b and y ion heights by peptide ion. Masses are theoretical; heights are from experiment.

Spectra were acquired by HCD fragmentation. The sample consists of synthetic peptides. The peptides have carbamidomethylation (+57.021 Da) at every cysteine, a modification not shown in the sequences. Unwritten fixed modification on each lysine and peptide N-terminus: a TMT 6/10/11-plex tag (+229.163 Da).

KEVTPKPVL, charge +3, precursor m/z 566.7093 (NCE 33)
BEGIN PEAKS
* 458.797/100.0 b_4++
* 408.273/71.7 b_3++
* 358.739/61.2 b_2++
* 782.534/44.7 y_5+
* 685.952/38.8 b_6++
* 328.223/27.1 y_3+
* 883.581/17.6 y_6+
* 294.218/15.3 b_1++
* 391.771/8.2 y_5++
* 685.481/8.2 y_4+
* 916.587/7.1 b_4+
* 982.650/7.1 y_7+
* 556.350/5.9 y_8++
* 231.170/4.7 y_2+
* 815.539/4.7 b_3+
* 442.294/3.5 y_6++
* 716.471/3.5 b_2+
* 1111.692/3.5 y_8+
* 507.323/2.4 b_5++
* 132.102/1.2 y_1+
END PEAKS

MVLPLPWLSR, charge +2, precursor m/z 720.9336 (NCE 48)
BEGIN PEAKS
* 361.211/100.0 b_1+
* 573.363/85.0 b_3+
* 460.279/76.0 b_2+
* 175.119/33.0 y_1+
* 783.500/23.0 b_5+
* 658.367/16.0 y_5+
* 868.504/14.0 y_7+
* 262.151/11.0 y_2+
* 670.416/10.0 b_4+
* 375.235/7.0 y_3+
* 981.588/4.0 y_8+
* 1080.656/3.0 y_9+
* 561.314/2.0 y_4+
* 771.451/2.0 y_6+
* 329.687/1.0 y_5++
END PEAKS

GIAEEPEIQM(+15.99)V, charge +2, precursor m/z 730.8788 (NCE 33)
BEGIN PEAKS
* 729.398/100.0 b_5+
* 955.493/97.0 b_7+
* 265.122/44.0 y_2+
* 1068.578/40.0 b_8+
* 600.355/26.0 b_4+
* 1196.636/22.0 b_9+
* 393.180/12.0 y_3+
* 400.276/10.0 b_2+
* 732.360/5.0 y_6+
* 826.451/4.0 b_6+
* 287.192/3.0 b_1+
* 506.264/3.0 y_4+
* 118.086/2.0 y_1+
END PEAKS

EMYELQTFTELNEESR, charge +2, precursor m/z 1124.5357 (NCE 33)
BEGIN PEAKS
* 359.213/100.0 b_1+
* 782.359/100.0 b_4+
* 490.253/79.0 b_2+
* 262.151/65.0 y_2+
* 895.443/50.0 b_5+
* 653.317/48.0 b_3+
* 1023.502/42.0 b_6+
* 747.363/38.0 y_6+
* 175.119/30.0 y_1+
* 1225.570/29.0 y_10+
* 391.194/28.0 y_3+
* 977.453/21.0 y_8+
* 1353.628/20.0 y_11+
* 1466.712/19.0 y_12+
* 634.279/18.0 y_5+
* 520.236/10.0 y_4+
* 876.406/10.0 y_7+
* 1595.755/7.0 y_13+
* 1271.618/6.0 b_8+
* 1372.666/5.0 b_9+
* 1501.708/4.0 b_10+
* 1758.818/4.0 y_14+
* 1889.859/2.0 y_15+
END PEAKS

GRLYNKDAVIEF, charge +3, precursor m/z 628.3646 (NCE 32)
BEGIN PEAKS
* 738.440/100.0 b_9++
* 653.388/57.1 b_7++
* 688.906/48.2 b_8++
* 794.982/42.9 b_10++
* 859.504/39.3 b_11++
* 166.086/28.6 y_1+
* 295.129/7.1 y_2+
* 408.213/3.6 y_3+
END PEAKS

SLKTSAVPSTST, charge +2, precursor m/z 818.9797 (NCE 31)
BEGIN PEAKS
* 573.368/100.0 b_7++
* 1145.729/65.0 b_7+
* 523.834/44.0 b_6++
* 492.230/39.0 y_5+
* 1046.661/31.0 b_6+
* 665.411/17.0 b_9++
* 715.935/14.0 b_10++
* 759.451/12.0 b_11++
* 975.624/6.0 b_5+
* 621.895/4.0 b_8++
* 787.544/4.0 b_3+
* 207.098/3.0 y_2+
* 308.145/3.0 y_3+
* 591.298/3.0 y_6+
* 888.592/3.0 b_4+
* 430.286/2.0 b_2+
* 1329.814/2.0 b_9+
* 317.202/1.0 b_1+
* 395.177/1.0 y_4+
* 1207.673/1.0 y_10+
END PEAKS

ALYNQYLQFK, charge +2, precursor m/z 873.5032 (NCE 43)
BEGIN PEAKS
* 301.207/100.0 b_1+
* 414.291/65.0 b_2+
* 376.276/36.0 y_1+
* 523.344/33.0 y_2+
* 819.456/29.0 b_5+
* 691.398/26.0 b_4+
* 577.355/25.0 b_3+
* 651.403/19.0 y_3+
* 982.520/15.0 b_6+
* 764.487/14.0 y_4+
* 927.550/8.0 y_5+
* 1095.604/6.0 b_7+
* 1169.652/3.0 y_7+
* 1223.662/3.0 b_8+
* 1055.609/2.0 y_6+
* 1332.715/1.0 y_8+
END PEAKS

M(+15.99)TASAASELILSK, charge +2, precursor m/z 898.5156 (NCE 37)
BEGIN PEAKS
* 463.308/100.0 y_2+
* 376.276/96.0 y_1+
* 576.392/95.0 y_3+
* 689.476/50.0 y_4+
* 1318.778/44.0 y_11+
* 802.560/33.0 y_5+
* 1089.672/28.0 y_8+
* 1018.635/27.0 y_7+
* 1160.709/23.0 y_9+
* 377.206/20.0 b_1+
* 1247.741/19.0 y_10+
* 994.471/18.0 b_8+
* 1419.826/17.0 y_12+
* 1107.555/14.0 b_9+
* 478.253/12.0 b_2+
* 549.290/12.0 b_3+
* 931.603/12.0 y_6+
* 778.397/10.0 b_6+
* 707.360/9.0 b_5+
* 1220.639/9.0 b_10+
* 636.322/8.0 b_4+
* 865.429/4.0 b_7+
END PEAKS